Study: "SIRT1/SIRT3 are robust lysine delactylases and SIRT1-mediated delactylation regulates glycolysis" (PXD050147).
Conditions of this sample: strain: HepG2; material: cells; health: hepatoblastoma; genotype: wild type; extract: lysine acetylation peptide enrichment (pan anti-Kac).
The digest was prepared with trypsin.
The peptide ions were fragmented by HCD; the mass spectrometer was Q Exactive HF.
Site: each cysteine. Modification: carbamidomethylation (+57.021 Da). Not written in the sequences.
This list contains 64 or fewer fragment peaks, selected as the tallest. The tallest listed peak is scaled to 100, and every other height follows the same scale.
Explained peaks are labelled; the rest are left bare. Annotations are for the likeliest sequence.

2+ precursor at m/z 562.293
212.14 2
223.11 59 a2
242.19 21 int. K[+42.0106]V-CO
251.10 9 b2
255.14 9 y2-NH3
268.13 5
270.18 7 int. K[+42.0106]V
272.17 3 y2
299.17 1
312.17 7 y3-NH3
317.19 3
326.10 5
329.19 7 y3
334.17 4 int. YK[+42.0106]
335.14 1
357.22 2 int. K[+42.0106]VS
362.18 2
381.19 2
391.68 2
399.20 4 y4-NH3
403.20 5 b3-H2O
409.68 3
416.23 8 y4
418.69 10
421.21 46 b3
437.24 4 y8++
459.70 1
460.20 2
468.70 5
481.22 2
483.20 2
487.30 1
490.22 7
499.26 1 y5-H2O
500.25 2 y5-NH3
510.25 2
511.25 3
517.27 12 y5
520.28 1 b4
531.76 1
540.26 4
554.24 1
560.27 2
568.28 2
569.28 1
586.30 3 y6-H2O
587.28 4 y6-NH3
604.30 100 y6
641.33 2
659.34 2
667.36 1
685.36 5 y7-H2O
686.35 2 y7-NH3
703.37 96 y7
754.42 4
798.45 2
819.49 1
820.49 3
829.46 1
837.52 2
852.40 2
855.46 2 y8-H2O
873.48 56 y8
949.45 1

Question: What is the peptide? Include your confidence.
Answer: {"SYK[+42.0106]VSTSGPR": "near certain"}